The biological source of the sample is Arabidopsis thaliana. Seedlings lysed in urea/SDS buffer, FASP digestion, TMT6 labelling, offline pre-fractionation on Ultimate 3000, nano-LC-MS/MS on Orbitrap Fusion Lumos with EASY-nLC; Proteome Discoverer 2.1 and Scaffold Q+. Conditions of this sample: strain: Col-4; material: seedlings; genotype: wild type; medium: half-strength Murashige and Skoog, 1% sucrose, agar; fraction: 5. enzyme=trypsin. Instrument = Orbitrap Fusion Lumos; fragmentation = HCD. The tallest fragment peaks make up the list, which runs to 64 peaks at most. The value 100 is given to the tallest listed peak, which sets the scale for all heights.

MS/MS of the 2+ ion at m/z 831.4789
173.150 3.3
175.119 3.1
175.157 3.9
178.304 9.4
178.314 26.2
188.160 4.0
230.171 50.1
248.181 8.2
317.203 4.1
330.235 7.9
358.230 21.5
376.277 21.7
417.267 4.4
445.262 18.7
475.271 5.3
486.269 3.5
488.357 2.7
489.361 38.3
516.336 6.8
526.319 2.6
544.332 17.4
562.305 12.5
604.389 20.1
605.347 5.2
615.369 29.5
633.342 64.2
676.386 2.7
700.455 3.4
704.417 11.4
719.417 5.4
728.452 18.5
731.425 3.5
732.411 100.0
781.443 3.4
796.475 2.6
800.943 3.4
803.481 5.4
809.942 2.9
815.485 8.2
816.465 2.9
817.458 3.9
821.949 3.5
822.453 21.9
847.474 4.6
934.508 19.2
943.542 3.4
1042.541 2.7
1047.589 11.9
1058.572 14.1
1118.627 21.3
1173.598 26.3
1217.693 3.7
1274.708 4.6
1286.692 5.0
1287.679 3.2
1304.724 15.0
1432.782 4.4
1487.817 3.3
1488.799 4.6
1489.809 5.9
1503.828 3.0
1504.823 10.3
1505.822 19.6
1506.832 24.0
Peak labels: 230.171 = intact tag, 489.361 = y2, 615.369 = b4, 1173.598 = b9, 376.277 = y1, 358.230 = b1, 1118.627 = y8, 604.389 = y3, 934.508 = y6, 445.262 = b2, 728.452 = b5, 544.332 = b3, 1304.724 = y10, 1058.572 = b8, 1047.589 = y7, 815.485 = b6, 330.235 = a1, 516.336 = a3, 719.417 = y4, 1286.692 = b10, 847.474 = y5, 417.267 = a2, 1217.693 = y9, 700.455 = a5, 943.542 = b7, 526.319 = b3-H2O
First choice: (+229.16)-QSVALSQDDLK(+229.16) (confidence 99%)
Intensity explained: 49%; Bonds covered: 10 of 10; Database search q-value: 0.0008; Order not shown by the fragments: none